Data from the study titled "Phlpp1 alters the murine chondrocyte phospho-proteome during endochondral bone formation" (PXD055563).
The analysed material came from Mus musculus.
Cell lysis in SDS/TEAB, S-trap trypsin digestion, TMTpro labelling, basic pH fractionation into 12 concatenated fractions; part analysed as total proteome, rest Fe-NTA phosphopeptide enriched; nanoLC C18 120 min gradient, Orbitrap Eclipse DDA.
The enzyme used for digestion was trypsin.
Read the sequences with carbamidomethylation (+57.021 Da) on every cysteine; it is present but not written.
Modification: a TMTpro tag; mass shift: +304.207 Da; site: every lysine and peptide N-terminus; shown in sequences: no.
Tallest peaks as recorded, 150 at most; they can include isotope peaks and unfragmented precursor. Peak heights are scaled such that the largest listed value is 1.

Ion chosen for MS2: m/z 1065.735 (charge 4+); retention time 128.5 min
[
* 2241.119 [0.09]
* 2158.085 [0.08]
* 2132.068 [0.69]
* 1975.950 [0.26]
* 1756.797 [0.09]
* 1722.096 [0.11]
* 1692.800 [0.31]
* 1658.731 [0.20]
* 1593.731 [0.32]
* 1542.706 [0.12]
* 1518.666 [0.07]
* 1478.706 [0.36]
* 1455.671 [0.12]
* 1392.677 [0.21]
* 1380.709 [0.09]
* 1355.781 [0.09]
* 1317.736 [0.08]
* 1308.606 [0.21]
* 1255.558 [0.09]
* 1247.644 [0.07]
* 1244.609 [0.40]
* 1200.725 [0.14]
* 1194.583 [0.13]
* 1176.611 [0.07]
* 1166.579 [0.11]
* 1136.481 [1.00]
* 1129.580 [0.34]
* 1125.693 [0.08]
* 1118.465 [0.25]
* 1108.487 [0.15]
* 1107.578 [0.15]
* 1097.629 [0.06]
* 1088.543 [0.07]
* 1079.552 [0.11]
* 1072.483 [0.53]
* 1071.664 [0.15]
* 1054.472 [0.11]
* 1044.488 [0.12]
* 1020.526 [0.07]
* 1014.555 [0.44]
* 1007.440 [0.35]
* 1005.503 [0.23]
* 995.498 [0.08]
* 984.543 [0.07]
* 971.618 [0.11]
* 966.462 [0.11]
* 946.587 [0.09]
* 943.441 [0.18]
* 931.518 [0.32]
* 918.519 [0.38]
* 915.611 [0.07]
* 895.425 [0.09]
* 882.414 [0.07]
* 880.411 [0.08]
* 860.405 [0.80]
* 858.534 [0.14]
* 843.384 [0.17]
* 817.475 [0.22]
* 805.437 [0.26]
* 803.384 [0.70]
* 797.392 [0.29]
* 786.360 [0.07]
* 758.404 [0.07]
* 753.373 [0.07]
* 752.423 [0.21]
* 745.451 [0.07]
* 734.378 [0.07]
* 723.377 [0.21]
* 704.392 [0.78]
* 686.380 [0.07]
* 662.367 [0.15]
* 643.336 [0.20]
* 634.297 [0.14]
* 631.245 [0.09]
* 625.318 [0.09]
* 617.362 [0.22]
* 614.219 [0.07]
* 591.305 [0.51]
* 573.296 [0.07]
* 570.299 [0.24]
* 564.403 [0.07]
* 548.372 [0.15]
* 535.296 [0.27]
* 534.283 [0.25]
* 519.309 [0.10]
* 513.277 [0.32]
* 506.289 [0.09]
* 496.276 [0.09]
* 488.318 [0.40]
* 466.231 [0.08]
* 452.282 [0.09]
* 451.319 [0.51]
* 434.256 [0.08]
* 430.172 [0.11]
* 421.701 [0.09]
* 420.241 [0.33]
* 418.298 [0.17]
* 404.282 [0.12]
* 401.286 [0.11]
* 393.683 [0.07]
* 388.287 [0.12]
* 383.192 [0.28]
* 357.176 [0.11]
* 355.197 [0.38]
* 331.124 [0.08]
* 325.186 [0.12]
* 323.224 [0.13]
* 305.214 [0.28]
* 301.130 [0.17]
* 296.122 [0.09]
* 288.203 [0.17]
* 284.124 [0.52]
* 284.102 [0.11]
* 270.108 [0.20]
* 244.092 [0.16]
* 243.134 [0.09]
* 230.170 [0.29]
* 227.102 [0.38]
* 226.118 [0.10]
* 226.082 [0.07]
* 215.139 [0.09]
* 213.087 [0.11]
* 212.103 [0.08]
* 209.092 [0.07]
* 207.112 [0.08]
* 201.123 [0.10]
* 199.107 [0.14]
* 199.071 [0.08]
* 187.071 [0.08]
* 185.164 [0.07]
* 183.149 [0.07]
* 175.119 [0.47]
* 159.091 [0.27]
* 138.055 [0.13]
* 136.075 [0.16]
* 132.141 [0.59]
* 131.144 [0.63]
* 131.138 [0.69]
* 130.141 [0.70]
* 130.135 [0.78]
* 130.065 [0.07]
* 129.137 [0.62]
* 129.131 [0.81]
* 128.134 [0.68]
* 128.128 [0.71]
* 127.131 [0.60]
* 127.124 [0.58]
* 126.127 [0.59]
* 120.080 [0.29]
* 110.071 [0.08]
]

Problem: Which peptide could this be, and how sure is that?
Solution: DNGPDGM(ox)EPEGVIESNWNEIVDSFDDM(ox)NLSESLLR
Match confidence: confident, 99%

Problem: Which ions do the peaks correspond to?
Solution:
* 175.119 = y1
* 288.203 = y2
* 401.286 = y3
* 488.318 = y4
* 617.362 = y5
* 704.392 = y6
* 817.475 = y7
* 931.518 = y8
* 1308.606 = y11
* 1455.671 = y12
* 1542.706 = y13
* 1756.797 = y15
* 420.241 = b1
* 534.283 = b2
* 591.305 = b3
* 803.384 = b5
* 860.405 = b6
* 1007.440 = b7
* 1136.481 = b8
* 1518.666 = b12
* 686.380 = y6-H2O
* 1014.555 = y9-CH4SO
* 1129.580 = y10-CH4SO
* 1244.609 = y11-CH4SO
* 1478.706 = y13-CH4SO
* 1593.731 = y14-CH4SO
* 1692.800 = y15-CH4SO
* 573.296 = b3-H2O
* 786.360 = b5-NH3
* 843.384 = b6-NH3
* 943.441 = b7-CH4SO
* 1072.483 = b8-CH4SO
* 1118.465 = b8-H2O
* 506.289 = a2
* 1108.487 = a8
* 270.108 = int GPD
* 284.124 = int PEG
* 331.124 = int ESN
* 357.176 = int NEI
* 383.192 = int PEGV
* 430.172 = int WNE
* 496.276 = int PEGVI
* 625.318 = int PEGVIE
* 120.080 = Imm-F
* 159.091 = Imm-W
* 305.214 = intact tag
* 126.127 = tag reporter
* 127.124 = tag reporter
* 127.131 = tag reporter
* 128.128 = tag reporter
* 128.134 = tag reporter
* 129.131 = tag reporter
* 129.137 = tag reporter
* 130.135 = tag reporter
* 130.141 = tag reporter
* 131.138 = tag reporter
* 131.144 = tag reporter
* 132.141 = tag reporter

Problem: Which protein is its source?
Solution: Eukaryotic initiation factor 4A-I (Eif4a1, P60843), residues 11 to 45.